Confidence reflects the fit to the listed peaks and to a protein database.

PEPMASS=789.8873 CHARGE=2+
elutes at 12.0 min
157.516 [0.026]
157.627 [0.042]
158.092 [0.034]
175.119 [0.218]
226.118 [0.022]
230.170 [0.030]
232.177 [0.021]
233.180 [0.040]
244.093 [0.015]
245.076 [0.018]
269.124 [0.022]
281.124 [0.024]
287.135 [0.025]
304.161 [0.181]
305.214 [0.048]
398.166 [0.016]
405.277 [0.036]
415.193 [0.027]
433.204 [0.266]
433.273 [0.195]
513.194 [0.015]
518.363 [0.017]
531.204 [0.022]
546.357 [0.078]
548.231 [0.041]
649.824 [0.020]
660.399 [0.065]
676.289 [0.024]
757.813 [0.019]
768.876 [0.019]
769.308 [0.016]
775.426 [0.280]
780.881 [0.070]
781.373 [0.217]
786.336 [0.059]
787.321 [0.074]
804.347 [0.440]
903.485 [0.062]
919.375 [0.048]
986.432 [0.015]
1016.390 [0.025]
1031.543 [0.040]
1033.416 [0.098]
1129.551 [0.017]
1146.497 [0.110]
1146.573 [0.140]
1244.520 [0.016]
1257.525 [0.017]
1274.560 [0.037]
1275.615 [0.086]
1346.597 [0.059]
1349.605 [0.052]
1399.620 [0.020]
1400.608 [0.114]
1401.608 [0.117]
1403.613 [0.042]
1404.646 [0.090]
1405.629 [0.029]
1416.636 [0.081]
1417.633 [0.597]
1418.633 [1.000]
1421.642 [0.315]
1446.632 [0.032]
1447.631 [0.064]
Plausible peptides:
1) (tmtpro)-QLNDQQDEER | 99%
Modified residues: a TMTpro tag on the N-terminus
Elemental formula: C57[13C]7H104N18[15N]2O26
Calculated monoisotopic mass: 1577.7606 Da
Matched intensity: 52%
Bonds covered: 9 of 9
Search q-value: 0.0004
Organism: Mus musculus
Measured neutral mass: 1577.760 Da
Explained peaks: {"158.092": "y1-NH3", "175.119": "y1", "244.093": "internal DQ", "245.076": "internal DE", "287.135": "y2-NH3", "304.161": "y2", "305.214": "whole tag", "405.277": "a1", "415.193": "y3-H2O", "433.204": "y3", "433.273": "b1", "518.363": "a2", "531.204": "y4-NH3", "546.357": "b2", "548.231": "y4", "660.399": "b3", "676.289": "y5", "775.426": "b4", "780.881": "precursor-H2O^2+", "781.373": "precursor-NH3^2+", "786.336": "y6-H2O", "787.321": "y6-NH3", "804.347": "y6", "903.485": "b5", "919.375": "y7", "1016.390": "y8-NH3", "1031.543": "b6", "1033.416": "y8", "1129.551": "b7-NH3", "1146.497": "y9", "1146.573": "b7", "1275.615": "b8", "1404.646": "b9"}

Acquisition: The sample was taken from Mus musculus. The sample: extract: streptavidin-enriched biotinylated proteins; fraction: fraction 1. Proteins were cut into peptides with trypsin. Frag. method: HCD.